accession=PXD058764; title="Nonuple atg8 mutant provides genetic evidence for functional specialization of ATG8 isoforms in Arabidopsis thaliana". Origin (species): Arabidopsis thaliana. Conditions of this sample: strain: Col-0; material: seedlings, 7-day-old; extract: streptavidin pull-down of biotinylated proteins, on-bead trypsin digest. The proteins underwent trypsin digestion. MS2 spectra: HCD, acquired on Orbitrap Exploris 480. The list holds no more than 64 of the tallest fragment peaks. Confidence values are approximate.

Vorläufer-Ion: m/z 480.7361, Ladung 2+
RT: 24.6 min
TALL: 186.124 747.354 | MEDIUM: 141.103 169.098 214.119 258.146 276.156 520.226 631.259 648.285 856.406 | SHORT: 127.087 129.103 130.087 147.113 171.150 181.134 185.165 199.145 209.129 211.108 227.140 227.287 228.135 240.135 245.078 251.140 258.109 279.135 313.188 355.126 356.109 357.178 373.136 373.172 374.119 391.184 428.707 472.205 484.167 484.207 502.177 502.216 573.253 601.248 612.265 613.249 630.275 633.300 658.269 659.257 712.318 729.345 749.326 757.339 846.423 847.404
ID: NVVQEDEK
Confidence: 99%
PTMs: none
Error: +1.7 ppm
Share of listed intensity explained: 79%
Cleavages seen: 7 of 7
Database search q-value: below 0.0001
Stretches of unproven order: none
Matched peaks: y1-H2O (129.103) | y1-NH3 (130.087) | y1 (147.113) | internal VV-CO (171.150) | a2 (186.124) | internal VV (199.145) | b2 (214.119) | internal VQ (228.135) | internal ED (245.078) | internal QE (258.109) | y2-H2O (258.146) | y2 (276.156) | b3 (313.188) | internal QED-H2O (355.126) | internal EDE-H2O (356.109) | internal VQE (357.178) | internal QED (373.136) | y3-H2O (373.172) | internal EDE (374.119) | y3 (391.184) | internal VQED (472.205) | internal QEDE (502.177) | y4-H2O (502.216) | y4 (520.226) | y5-H2O (630.275) | y5-NH3 (631.259) | y5 (648.285) | y6-H2O (729.345) | y6 (747.354) | y7 (846.423)